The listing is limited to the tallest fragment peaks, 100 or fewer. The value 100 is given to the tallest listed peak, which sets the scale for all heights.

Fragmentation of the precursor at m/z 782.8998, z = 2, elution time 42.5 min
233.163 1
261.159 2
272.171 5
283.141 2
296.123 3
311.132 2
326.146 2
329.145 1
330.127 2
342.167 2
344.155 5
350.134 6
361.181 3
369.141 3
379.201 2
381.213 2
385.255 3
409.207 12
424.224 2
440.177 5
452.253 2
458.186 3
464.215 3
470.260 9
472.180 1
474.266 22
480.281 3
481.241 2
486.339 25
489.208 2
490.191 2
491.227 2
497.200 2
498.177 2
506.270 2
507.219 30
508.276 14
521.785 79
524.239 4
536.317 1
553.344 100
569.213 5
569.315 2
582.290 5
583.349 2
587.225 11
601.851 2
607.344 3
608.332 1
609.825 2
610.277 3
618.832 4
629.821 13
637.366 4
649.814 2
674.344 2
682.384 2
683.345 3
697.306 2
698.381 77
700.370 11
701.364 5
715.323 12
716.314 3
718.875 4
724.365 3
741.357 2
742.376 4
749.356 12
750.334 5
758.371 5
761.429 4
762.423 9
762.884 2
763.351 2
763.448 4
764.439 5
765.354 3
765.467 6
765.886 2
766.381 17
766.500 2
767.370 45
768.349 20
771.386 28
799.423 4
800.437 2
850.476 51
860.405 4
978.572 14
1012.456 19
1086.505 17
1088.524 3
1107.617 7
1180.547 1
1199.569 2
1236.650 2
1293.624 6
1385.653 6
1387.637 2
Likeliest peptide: GAAEEEKAPEPALPR (0.99)
Mods: none | Molecular formula: C67H109N19O24 | Error: -2.7 ppm | Bonds covered: 10 of 14 | Measured neutral mass: 1563.785 Da
Fragment matches: y2+ (272.171) | y3+ (385.255) | y5+ (553.344) | y6+ (682.384) | y8+ (850.476) | y9+ (978.572) | y10+ (1107.617) | y11+ (1236.650) | y11++ (618.832) | y12++ (683.345) | y13++ (718.875) | b4+ (329.145) | b5+ (458.186) | b6+ (587.225) | b7+ (715.323) | b10+ (1012.456) | b12+ (1180.547) | b13+ (1293.624) | y5-NH3+ (536.317) | y7-H2O+ (761.429) | y7-H2O++ (381.213) | y11-H2O++ (609.825) | y12-H2O++ (674.344) | b4-H2O+ (311.132) | b5-H2O+ (440.177) | b6-H2O+ (569.213) | b7-H2O+ (697.306) | b8-H2O+ (768.349) | internal AEE (330.127) | internal PEPAL (508.276)

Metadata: Cleavage enzyme: trypsin. Precursors were fragmented using CID; instrument: LTQ Orbitrap Velos.